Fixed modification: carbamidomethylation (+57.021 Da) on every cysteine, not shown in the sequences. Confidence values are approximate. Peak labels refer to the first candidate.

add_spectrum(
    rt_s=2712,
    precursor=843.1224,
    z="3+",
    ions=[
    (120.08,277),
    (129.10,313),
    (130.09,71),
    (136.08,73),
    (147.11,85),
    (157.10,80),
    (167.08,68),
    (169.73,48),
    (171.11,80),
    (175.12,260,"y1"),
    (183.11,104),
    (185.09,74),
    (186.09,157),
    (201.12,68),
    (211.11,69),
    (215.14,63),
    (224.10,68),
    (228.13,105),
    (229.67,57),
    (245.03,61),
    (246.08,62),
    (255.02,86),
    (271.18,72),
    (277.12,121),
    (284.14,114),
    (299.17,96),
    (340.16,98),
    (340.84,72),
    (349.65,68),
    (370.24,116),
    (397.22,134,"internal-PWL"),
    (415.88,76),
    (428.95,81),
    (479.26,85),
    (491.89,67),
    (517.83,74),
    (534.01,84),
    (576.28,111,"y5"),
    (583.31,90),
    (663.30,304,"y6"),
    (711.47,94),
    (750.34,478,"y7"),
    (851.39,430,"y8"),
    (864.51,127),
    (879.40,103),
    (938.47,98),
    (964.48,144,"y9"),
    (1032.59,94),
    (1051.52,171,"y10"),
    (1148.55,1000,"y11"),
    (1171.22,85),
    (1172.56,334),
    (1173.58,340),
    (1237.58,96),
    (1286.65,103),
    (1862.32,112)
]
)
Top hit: KLKPWLIEVNASPSLTSSTANDR, probability 90%
Precursor mass error: +0.5 ppm; Intensity explained: 38%; Cleavages seen: 8 of 22; Protein's organism: Homo sapiens; Observed mass: 2526.345 Da

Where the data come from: The sample is from Homo sapiens. Peptide fragmentation: HCD.